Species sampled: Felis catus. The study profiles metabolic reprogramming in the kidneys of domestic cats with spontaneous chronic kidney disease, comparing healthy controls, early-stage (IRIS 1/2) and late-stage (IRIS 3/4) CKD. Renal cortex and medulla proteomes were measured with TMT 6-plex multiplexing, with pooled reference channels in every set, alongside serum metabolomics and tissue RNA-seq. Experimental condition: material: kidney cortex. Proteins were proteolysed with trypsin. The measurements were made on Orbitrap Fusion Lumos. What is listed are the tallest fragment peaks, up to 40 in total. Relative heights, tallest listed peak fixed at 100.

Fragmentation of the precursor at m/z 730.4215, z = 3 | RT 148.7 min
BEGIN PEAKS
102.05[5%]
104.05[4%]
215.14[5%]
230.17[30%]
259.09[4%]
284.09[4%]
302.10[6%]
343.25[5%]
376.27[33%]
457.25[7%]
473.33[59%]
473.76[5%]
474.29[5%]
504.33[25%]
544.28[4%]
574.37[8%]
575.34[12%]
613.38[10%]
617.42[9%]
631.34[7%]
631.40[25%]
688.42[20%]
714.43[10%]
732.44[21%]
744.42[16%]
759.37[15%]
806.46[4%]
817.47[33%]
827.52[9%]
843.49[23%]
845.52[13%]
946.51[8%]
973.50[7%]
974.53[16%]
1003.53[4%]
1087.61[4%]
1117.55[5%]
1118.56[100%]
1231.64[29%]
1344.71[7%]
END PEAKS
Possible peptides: {"(+229.16)-IMTLEEGDIILTGTPK(+229.16)": "secure"}
Molecular formula: C92[13C]8H171N19[15N]2O30S
Precursor mass error: -0.2 ppm
Backbone bonds with an ion: 15 of 15
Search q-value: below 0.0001
From protein: Oxaloacetate tautomerase FAHD1, mitochondrial (FAHD1, A0ABI7WB50)
Location: 176-191
Species: Felis catus
Order not shown by the fragments: none
Marked peaks:
- y1, 376.27
- y2, 473.33
- y3, 574.37
- y4, 631.40
- y5, 732.44
- y6, 845.52
- b1, 343.25
- b2, 474.29
- b3, 575.34
- b4, 688.42
- b5, 817.47
- b6, 946.51
- b7, 1003.53
- b8, 1118.56
- b9, 1231.64
- b10, 1344.71
- y4-H2O, 613.38
- y5-H2O, 714.43
- y6-H2O, 827.52
- internal-TL, 215.14
- internal-EE, 259.09
- internal-EGD-H2O, 284.09
- internal-EGD, 302.10
- imm. E, 102.05
- imm. M, 104.05
- tag ion, 230.17